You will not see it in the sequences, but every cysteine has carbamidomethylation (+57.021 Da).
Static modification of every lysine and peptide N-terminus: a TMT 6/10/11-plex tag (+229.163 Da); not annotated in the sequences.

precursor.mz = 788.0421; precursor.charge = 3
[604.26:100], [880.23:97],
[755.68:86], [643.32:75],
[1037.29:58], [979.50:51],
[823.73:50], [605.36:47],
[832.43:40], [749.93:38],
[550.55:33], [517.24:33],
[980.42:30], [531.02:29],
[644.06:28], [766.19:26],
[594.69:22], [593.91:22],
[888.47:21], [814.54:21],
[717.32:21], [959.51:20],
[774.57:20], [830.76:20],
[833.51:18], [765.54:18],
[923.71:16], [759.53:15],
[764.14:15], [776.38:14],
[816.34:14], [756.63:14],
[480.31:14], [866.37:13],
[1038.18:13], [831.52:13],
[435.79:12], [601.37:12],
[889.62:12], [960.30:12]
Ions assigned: 517.24 is y4+, 531.02 is b10++, 550.55 is b11-H2O++, 593.91 is b12-H3PO4++, 601.37 is b5+, 604.26 is y5+, 605.36 is y5+ 13C, 717.32 is y6+, 755.68 is precursor-H3PO4+++, 766.19 is b14++, 774.57 is b15-H3PO4++, 823.73 is y15++ or b15++, 832.43 is y7+, 833.51 is y7+ 13C, 880.23 is b16++, 888.47 is b8+, 889.62 is b8+ 13C, 923.71 is b17++, 959.51 is b9+ or y18++, 979.50 is y8+, 1037.29 is b19++
Best hit: GTGGVDTAATGS(+79.97)VFDISNLDR
Certainty: 70%
Alternatives: GTGGVDTAAT(+79.97)GSVFDISNLDR (confidence 25%)
From protein: Creatine kinase U-type, mitochondrial (Ckmt1, P30275)
Position in protein: 355-375
Species: Mus musculus
Neutral mass: 2361.104 Da

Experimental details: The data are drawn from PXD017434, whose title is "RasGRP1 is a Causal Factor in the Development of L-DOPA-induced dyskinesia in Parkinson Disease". Sample: Mus musculus. The sample: material: striatum; treatment: L-DOPA; extract: phosphopeptide enrichment (Fe-NTA). Proteins were digested with trypsin. The measurements used Orbitrap Fusion as the mass spectrometer and CID for fragmentation. MS2 resolution: low (0.5 m/z tolerance).